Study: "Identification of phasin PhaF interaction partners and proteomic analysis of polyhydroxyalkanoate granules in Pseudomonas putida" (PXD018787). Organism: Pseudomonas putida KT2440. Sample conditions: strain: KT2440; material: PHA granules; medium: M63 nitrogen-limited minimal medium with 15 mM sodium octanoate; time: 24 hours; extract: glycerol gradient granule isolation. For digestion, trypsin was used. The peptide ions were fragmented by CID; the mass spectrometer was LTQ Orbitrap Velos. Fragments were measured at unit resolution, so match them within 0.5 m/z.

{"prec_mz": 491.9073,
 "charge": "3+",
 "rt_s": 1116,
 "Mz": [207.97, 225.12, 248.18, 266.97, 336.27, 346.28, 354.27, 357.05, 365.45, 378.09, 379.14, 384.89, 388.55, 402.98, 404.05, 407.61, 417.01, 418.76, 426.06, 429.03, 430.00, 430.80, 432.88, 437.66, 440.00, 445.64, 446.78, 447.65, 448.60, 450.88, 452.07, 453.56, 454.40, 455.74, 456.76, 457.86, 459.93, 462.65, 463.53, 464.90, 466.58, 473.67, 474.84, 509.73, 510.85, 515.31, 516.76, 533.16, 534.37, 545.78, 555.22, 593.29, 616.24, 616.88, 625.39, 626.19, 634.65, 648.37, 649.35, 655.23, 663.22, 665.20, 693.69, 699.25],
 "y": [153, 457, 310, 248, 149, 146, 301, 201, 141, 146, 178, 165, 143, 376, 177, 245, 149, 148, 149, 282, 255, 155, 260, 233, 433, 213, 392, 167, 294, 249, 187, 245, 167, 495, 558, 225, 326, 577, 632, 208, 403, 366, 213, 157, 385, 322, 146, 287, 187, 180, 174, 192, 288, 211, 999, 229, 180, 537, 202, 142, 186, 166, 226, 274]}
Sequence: SHEEAGSKDLATTK - 98%
Molecular formula: C60H100N18O25 | Calculated monoisotopic mass: 1472.7107 Da | Share of listed intensity explained: 17% | Cleavages seen: 4 of 13 | Species: Pseudomonas putida | Observed mass: 1472.700 Da
Fragment matches: 625.39 [y12++] | 648.37 [y6] | 225.12 [b2] | 248.18 [y2] | 354.27 [b3] | 649.35 [y6 isotope] | 593.29 [b6-H2O]